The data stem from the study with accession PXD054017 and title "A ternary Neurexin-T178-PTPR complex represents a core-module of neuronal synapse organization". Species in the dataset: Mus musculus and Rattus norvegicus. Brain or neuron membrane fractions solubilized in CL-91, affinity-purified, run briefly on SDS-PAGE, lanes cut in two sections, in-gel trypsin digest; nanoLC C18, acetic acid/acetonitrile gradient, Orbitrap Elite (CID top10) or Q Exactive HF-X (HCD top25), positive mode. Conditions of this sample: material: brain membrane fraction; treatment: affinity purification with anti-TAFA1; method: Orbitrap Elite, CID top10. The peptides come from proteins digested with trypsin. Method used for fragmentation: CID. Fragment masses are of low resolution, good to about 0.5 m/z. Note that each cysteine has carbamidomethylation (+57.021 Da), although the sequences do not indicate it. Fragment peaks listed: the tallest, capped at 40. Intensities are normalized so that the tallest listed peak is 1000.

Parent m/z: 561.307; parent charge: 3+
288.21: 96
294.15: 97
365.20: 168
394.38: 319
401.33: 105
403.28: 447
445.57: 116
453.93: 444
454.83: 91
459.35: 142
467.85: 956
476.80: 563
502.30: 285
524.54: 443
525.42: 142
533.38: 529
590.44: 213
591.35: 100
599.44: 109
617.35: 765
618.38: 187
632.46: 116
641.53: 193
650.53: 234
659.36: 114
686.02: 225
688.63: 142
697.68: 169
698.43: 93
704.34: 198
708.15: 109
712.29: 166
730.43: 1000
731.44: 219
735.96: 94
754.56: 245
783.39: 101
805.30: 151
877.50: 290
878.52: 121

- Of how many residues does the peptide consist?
  Residue count: 15.

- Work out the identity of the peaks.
  * 730.43 = y6
* 467.85 = b9-H2O^2
* 617.35 = y5
* 476.80 = b9^2
* 533.38 = b10^2
* 403.28 = b8^2
* 394.38 = b8-H2O^2
* 877.50 = y7
* 502.30 = y4
* 754.56 = b14^2
* 650.53 = y11-H2O^2
* 686.02 = y12-H2O^2
* 731.44 = y6 13C
* 704.34 = b7
* 641.53 = b12^2
* 618.38 = y5 13C
* 365.20 = b4
* 805.30 = b8
* 878.52 = y7 13C
* 632.46 = b12-H2O^2
* 659.36 = y11^2
* 401.33 = y3
* 294.15 = b3
* 288.21 = y2

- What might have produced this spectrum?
  GHVAPQNTFLDTIIR
Estimated probability: 0.99
Lower-ranked matches: none close

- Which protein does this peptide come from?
  Voltage-gated inwardly rectifying potassium channel KCNH2 (Kcnh2, O35219, Mus musculus), residues 6 to 20; the same sequence is also encoded elsewhere (other genes: 1).